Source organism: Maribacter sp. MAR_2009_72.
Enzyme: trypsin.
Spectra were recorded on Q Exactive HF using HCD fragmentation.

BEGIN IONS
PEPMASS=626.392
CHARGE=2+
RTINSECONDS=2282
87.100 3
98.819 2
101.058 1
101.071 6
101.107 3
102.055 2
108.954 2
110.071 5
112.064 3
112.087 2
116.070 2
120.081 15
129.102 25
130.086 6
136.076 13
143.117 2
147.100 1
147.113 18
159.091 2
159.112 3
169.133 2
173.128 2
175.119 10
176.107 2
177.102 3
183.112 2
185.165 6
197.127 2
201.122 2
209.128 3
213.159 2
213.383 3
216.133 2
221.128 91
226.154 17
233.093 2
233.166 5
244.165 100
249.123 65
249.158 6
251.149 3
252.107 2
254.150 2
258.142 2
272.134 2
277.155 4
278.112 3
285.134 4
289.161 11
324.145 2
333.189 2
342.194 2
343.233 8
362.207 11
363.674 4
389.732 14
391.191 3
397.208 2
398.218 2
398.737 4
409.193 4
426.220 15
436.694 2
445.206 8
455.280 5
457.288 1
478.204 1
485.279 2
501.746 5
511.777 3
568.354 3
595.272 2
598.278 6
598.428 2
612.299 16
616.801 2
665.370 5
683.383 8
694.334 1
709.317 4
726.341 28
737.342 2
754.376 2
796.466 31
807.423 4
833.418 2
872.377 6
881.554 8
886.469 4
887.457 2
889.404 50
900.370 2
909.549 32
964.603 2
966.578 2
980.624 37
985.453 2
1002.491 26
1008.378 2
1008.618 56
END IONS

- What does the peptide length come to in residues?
  11 residues in total.

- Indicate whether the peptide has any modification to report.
  No.

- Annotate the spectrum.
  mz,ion
244.165,y2+
1008.618,b9+
980.624,a9+
909.549,b8+
796.466,b7+
129.102,y1-H2O+
147.113,y1+
226.154,y2-H2O+
389.732,b7-H2O++
343.233,y3+
683.383,b6+
881.554,a8+
130.086,y1-NH3+
665.370,b6-H2O+
455.280,b8++
398.737,b7++
101.107,imm. K
333.189,b6-H2O++
112.087,imm. R-NH3
485.279,b4+
342.194,b6++
457.288,a4+

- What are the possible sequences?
  RTNIPTLIVPK (prob. 98%)
Probably co-isolated: TFIYNWHNR (2+), giving y1+ 175.119, b2+ 249.123, y2+ 289.161, b3+ 362.207, y3+ 426.220, y4+ 612.299, y5+ 726.341, y6+ 889.404, y7+ 1002.491